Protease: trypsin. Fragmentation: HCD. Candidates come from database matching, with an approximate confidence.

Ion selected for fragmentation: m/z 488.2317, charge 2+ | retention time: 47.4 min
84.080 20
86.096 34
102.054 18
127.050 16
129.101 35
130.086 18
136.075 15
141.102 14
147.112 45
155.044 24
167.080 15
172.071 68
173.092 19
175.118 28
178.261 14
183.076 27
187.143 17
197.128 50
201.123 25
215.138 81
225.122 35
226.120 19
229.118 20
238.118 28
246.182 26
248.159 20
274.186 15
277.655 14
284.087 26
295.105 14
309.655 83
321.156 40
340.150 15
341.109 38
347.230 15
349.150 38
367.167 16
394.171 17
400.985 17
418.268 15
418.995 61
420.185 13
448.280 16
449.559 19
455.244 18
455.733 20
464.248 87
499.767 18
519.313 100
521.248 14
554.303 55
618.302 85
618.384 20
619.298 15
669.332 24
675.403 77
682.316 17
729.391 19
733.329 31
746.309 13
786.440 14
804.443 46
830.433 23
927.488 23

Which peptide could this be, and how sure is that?
1) EIDPQM[+15.9949]AR (secure, 98%)

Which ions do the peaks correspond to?
86.10: L/I immonium, 102.05: a1, 175.12: y1, 215.14: a2, 225.12: b2-H2O, 277.66: y5-CH4SO²⁺, 309.66: y5²⁺, 340.15: b3-H2O, 367.17: y6²⁺, 521.25: y4, 554.30: y5-CH4SO, 618.30: y5, 669.33: y6-CH4SO, 733.33: y6

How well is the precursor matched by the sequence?
The theoretical value, m/z 488.2318, yields a relative error of -0.3 ppm.

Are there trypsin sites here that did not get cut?
The peptide contains none.

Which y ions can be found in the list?
y1, y4, y5 and y6.

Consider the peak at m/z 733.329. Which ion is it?
That peak, m/z 733.329, is y6: the last 6 residues (DPQMAR), charge 1+.